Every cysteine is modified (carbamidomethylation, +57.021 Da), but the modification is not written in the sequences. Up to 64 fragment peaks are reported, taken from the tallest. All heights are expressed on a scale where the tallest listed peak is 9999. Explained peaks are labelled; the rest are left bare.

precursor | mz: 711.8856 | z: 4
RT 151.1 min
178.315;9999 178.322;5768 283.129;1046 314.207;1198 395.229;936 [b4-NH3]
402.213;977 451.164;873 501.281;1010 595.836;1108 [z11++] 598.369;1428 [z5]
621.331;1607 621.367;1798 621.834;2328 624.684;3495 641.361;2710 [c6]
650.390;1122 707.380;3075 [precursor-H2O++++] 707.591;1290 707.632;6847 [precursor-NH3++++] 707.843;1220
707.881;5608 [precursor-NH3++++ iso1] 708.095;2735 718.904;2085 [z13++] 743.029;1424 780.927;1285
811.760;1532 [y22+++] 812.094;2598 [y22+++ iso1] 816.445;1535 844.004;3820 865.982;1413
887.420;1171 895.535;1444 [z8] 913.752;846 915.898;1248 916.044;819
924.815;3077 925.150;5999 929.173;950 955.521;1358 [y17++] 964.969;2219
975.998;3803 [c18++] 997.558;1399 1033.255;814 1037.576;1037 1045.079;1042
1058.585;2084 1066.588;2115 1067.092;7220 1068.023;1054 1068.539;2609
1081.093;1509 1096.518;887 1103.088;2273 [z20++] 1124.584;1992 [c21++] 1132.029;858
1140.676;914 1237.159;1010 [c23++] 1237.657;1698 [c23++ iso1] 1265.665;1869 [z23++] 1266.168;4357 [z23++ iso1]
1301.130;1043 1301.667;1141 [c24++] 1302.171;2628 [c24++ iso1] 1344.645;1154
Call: QLGLPDDPVSIEQFVASHSPLKPELK
Posterior probability: 90%
Modifications: none
Chemical formula: C129H206N32O40
Calculated mass: 2843.5069 Da
Precursor mass error: +2.2 ppm
Bond coverage: 10 of 25
Neutral mass: 2843.513 Da

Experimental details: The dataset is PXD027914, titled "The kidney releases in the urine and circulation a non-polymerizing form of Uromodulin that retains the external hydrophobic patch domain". The sample: organism: Homo sapiens; method: Orbitrap Fusion Lumos, trypsin digest, EThcD. The proteins underwent trypsin digestion. The experiment used EThcD for fragmentation.